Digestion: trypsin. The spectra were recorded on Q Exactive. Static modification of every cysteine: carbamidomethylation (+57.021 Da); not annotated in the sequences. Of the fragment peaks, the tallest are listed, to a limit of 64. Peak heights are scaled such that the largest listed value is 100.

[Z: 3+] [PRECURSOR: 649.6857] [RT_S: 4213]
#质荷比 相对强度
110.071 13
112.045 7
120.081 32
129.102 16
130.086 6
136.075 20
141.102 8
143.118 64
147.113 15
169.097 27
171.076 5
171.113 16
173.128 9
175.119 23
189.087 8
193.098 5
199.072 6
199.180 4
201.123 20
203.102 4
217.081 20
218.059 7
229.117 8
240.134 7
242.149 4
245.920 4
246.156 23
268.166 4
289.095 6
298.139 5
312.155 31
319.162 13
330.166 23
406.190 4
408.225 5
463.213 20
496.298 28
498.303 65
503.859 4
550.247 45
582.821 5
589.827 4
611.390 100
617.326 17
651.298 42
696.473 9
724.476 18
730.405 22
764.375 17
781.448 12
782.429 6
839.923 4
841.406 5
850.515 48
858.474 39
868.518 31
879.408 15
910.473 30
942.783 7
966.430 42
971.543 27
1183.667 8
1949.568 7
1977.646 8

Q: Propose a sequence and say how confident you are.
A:
* RLIDLIGSLSDLTSGSGDK (prob. 0.99)

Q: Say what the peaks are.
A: 129.102 is y1-H2O; 130.086 is y1-NH3; 143.118 is IG-CO internal; 147.113 is y1; 171.076 is TS-H2O internal; 171.113 is IG internal; 173.128 is SL-CO internal; 189.087 is TS internal; 201.123 is SL internal; 229.117 is ID internal; 312.155 is DLT-H2O internal; 319.162 is y3; 330.166 is DLT internal; 406.190 is y4; 463.213 is y5; 498.303 is b4; 550.247 is y6; 611.390 is b5; 651.298 is y7; 696.473 is a6; 724.476 is b6; 764.375 is y8; 850.515 is b8-H2O; 868.518 is b8; 879.408 is y9; 966.430 is y10; 1183.667 is b11

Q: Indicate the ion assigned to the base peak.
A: Peak at m/z 611.390, assigned b5: the first 5 residues (RLIDL), charge 1+.

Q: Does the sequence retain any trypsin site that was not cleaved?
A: 1 missed: after R1.

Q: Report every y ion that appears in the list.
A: y1, y3, y4, y5, y6, y7, y8, y9 and y10.